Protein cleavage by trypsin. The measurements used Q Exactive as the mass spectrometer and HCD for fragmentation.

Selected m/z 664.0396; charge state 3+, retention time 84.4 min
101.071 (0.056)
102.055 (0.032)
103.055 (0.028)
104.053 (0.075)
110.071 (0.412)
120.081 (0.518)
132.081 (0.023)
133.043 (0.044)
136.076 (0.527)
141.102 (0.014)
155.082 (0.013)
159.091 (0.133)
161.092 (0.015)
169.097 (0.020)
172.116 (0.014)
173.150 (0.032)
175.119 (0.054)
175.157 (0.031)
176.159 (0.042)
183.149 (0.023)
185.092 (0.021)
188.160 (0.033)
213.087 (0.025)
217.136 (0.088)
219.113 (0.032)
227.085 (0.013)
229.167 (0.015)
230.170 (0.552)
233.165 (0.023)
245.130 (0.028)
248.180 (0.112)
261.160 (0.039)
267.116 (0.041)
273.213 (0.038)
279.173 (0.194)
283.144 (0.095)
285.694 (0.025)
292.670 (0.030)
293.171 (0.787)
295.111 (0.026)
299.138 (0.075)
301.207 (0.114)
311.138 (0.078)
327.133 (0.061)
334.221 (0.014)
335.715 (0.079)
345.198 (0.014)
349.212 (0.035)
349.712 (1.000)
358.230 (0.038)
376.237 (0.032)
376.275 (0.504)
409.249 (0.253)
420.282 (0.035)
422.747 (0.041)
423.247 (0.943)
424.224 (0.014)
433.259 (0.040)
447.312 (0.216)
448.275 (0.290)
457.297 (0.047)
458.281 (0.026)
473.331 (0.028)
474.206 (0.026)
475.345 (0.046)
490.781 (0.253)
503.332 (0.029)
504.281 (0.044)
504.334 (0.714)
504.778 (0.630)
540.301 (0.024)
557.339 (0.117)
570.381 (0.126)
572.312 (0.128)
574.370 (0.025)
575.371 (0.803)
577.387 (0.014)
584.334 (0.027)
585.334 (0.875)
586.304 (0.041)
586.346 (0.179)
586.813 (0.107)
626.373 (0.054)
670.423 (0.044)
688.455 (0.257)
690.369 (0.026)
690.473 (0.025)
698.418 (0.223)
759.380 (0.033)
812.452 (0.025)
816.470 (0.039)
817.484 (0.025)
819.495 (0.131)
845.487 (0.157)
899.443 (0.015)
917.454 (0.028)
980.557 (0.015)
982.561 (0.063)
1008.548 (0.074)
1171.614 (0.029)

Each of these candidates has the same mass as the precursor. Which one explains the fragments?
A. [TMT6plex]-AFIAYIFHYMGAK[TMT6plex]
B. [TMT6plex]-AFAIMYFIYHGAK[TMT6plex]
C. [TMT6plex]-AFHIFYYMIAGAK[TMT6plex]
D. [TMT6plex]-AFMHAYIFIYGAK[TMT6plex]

The answer is C.

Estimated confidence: confident
Peak labels:
mz,ion
104.05,immonium M
110.07,immonium H
120.08,immonium F
136.08,immonium Y
217.14,internal MI-CO
230.17,whole tag
233.17,internal IF-CO
245.13,internal MI
261.16,internal IF
267.12,internal YM-CO
273.21,a1
283.14,internal FY-CO
293.17,b3^2
295.11,internal YM
299.14,internal YY-CO
301.21,b1
311.14,internal FY
327.13,internal YY
349.71,b4^2
376.28,y1
420.28,a2
423.25,b5^2
424.22,internal IFY
447.31,y2
448.28,b2
504.33,y3
504.78,b6^2
557.34,a3
575.37,y4
585.33,b3
670.42,a4
688.46,y5
698.42,b4
819.50,y6
845.49,b5
980.56,a6
982.56,y7
1008.55,b6
1171.61,b7